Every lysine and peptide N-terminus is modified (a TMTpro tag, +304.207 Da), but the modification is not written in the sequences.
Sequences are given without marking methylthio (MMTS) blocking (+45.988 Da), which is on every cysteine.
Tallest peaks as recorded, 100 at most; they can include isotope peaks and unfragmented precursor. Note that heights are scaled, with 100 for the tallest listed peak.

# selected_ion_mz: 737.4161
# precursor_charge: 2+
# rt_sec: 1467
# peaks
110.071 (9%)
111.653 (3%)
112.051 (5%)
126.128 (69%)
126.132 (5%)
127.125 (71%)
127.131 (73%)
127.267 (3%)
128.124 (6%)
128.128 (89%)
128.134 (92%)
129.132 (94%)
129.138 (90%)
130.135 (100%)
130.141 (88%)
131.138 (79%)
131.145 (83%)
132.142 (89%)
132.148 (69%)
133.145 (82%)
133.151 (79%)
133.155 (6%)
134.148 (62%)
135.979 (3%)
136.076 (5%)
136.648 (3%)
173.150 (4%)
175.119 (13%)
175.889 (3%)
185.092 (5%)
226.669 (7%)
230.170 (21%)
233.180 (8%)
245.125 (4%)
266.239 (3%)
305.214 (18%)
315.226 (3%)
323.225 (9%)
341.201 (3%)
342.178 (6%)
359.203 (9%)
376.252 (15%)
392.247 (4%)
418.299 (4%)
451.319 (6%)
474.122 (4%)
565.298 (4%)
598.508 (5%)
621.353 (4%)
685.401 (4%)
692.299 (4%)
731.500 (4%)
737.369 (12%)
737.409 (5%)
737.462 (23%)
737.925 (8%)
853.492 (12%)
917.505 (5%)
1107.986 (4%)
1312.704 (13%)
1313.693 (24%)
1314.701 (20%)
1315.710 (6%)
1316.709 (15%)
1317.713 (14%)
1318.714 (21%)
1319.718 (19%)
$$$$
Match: SGTAPAAGVVPSR - almost certain, 99%
Mods: only the fixed ones
Molecular formula: C57[13C]7H109N17[15N]2O20
Theoretical neutral mass: 1472.8272 Da
Precursor mass error: -6.5 ppm
Intensity explained: 81%
Cleavages seen: 6 of 12
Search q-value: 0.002
From protein: Microtubule-associated protein 4 (MAP4, P27816)
Residues: 876-888
Species: Homo sapiens
Precursor neutral mass: 1472.818 Da
Order not fixed by the main ion series: G2-A4, P5-A6, A7-G8, P11-S12
What each peak is:
mz,ion
126.128,reporter
126.132,reporter
127.125,reporter
127.131,reporter
128.124,reporter
128.128,reporter
128.134,reporter
129.132,reporter
129.138,reporter
130.135,reporter
130.141,reporter
131.138,reporter
131.145,reporter
132.142,reporter
132.148,reporter
133.145,reporter
133.151,reporter
133.155,reporter
134.148,reporter
175.119,y(1)
245.125,y(2)-NH3
305.214,cleaved tag
342.178,y(3)-NH3
359.203,y(3)
392.247,b(1)
621.353,b(4)
685.401,y(7)
853.492,y(9)
917.505,b(8)

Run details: Taxonomy: Homo sapiens. Sample details: strain: LNCaP; material: nuclear lysate. Enzyme: trypsin. MS2 spectra: HCD, acquired on Orbitrap Exploris 480.